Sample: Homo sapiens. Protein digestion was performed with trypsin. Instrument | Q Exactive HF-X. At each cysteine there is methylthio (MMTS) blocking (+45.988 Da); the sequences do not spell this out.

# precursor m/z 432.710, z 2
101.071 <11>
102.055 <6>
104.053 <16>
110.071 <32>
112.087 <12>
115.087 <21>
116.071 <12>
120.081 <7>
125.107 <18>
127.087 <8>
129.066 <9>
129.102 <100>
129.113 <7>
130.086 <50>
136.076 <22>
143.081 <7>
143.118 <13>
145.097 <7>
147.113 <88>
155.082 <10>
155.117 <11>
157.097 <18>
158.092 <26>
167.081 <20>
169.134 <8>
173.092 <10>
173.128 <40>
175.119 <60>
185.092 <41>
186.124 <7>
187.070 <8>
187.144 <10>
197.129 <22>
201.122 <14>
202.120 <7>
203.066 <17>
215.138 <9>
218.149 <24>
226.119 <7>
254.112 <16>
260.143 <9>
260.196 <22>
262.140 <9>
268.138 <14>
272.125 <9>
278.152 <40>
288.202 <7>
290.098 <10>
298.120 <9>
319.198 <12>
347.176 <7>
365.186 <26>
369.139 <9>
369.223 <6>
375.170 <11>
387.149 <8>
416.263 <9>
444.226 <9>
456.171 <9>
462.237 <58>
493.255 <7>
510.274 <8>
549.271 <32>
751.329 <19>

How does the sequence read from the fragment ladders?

For precursor m/z 432.710 and charge 2+: neutral mass 863.405 Da.

The y-ion series, read from the C-terminus, with a start of 19.018 (water plus a proton):
y1 147.113: +128.095 = K
y2 278.152: +131.039 = M
y3 365.186: +87.034 = S
y4 462.237: +97.051 = P
y5 549.271: +87.034 = S
y7 751.329: +202.058 = a gap (could be A + M, or D + S, in either order)
The gap from the last y ion to the whole peptide (MH+) is 113.08, which corresponds to L/I

What the steps support is L(202.058 Da)SPSMK; they leave the rest open. Each L may be isoleucine.

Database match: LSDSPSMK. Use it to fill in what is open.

202.058: SD, 202.059 by calculation
Calculated mass 863.406 Da; observed 863.405 Da.

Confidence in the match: near certain, 99%
What each peak is:
104.053 imm(M)
129.102 y1-H2O
130.086 y1-NH3
147.113 y1
173.128 a2
201.122 b2
254.112 internal SPS-H2O
260.143 y2-H2O
272.125 internal SPS
278.152 y2
290.098 internal SDS
347.176 y3-H2O
365.186 y3
387.149 internal SDSP
444.226 y4-H2O
462.237 y4
549.271 y5
751.329 y7